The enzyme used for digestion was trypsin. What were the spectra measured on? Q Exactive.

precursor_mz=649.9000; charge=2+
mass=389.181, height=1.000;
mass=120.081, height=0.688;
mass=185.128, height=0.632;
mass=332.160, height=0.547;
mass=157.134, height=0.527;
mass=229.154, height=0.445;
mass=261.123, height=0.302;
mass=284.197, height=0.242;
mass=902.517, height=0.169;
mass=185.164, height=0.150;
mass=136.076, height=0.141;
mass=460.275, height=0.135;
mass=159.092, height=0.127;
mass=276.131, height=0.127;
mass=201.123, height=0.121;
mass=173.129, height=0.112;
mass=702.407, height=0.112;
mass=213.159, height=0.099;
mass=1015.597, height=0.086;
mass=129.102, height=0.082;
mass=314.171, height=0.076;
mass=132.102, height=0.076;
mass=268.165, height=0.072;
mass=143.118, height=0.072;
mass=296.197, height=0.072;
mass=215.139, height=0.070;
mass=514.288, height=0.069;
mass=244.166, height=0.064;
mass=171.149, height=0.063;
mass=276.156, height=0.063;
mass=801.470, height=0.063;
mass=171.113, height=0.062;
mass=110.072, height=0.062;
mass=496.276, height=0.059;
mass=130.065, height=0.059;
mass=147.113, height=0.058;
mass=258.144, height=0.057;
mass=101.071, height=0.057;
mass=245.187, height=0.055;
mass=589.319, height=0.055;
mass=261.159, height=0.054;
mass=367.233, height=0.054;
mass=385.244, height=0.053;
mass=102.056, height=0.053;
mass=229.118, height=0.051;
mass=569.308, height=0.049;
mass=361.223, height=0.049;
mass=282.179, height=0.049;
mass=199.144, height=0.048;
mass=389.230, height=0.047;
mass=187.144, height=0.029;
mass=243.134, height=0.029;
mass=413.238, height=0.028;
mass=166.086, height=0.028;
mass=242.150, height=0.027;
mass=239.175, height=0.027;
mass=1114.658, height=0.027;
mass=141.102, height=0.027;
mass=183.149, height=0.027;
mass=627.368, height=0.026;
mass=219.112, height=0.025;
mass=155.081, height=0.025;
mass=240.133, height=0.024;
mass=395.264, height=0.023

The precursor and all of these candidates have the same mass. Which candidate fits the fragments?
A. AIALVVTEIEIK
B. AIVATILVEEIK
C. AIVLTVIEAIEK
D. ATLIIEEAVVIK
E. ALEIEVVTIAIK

Answer: C, AIVLTVIEAIEK.

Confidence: 0.99
Explained peaks: imm. E at 102.056, y1-H2O at 129.102, y1 at 147.113, a2 at 157.134, b2 at 185.128, y2-H2O at 258.144, y2 at 276.156, b3 at 284.197, IEA internal at 314.171, VIEA internal at 413.238, y4 at 460.275, y5 at 589.319, y6 at 702.407, y7 at 801.470, y8 at 902.517, y9 at 1015.597